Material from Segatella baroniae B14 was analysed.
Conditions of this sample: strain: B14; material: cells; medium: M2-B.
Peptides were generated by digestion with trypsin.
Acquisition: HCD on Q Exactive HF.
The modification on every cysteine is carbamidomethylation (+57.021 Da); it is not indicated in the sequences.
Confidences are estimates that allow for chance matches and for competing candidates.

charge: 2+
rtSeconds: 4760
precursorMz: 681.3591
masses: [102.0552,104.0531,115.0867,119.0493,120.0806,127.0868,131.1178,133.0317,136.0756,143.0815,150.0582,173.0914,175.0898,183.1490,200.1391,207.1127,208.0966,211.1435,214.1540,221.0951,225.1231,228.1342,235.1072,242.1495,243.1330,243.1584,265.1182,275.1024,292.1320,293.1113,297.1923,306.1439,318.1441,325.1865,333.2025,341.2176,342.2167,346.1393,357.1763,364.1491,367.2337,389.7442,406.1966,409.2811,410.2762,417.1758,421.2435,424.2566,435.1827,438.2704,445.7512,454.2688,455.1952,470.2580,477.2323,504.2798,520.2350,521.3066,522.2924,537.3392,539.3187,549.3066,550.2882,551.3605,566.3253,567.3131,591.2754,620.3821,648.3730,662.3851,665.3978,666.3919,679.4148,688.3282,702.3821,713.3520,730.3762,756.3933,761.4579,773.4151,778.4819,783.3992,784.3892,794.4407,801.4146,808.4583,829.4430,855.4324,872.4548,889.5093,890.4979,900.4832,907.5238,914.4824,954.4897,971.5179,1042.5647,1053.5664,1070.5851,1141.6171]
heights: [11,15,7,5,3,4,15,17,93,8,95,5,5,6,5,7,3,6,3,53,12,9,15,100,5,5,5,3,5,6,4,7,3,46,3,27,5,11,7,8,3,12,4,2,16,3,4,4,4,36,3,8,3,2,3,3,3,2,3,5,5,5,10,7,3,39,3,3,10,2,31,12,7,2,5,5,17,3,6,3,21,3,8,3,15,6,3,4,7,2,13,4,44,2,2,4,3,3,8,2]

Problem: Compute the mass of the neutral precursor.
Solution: The m/z less the proton mass (1.00728), all multiplied by 2, is 1360.704 Da.

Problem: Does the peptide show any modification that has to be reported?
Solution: Nope.

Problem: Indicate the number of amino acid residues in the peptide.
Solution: Residues: 12.

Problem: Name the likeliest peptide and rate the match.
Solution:
1. LQVPLNIEYAAM - 99%

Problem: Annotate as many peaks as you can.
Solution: 242.15 b2, 150.06 y1, 136.08 imm. Y, 221.10 y2, 325.19 QVP internal, 907.52 b8, 567.31 PLNIE internal, 438.27 b4, 665.40 b6, 341.22 b3, 778.48 b7, 730.38 PLNIEY internal, 410.28 a4, 235.11 YA internal, 104.05 imm. M, 890.50 b8-NH3, 225.12 b2-NH3, 102.06 imm. E, 346.14 EYA-H2O internal, 648.37 b6-NH3, 228.13 QV internal, 364.15 EYA internal, 143.08 AA internal, 1070.59 b9, 357.18 NIE internal, 207.11 YA-CO internal, 306.14 YAA internal, 115.09 AA-CO internal, 211.14 PL internal, 761.46 b7-NH3, 293.11 EY internal, 183.15 PL-CO internal, 265.12 EY-CO internal, 200.14 QV-CO internal, 292.13 y3, 243.13 IE internal, 406.20 IEY internal, 421.24 b4-NH3, 424.26 VPLN internal, 1053.57 b9-NH3, 214.15 a2, 477.23 IEYA internal, 455.20 y4, 275.10 EY-H2O internal, 470.26 LNIE internal, 889.51 b8-H2O, 1141.62 b10

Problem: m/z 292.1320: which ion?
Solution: That's y3 at m/z 292.1320, in other words the last 3 residues (AAM), charge 1+.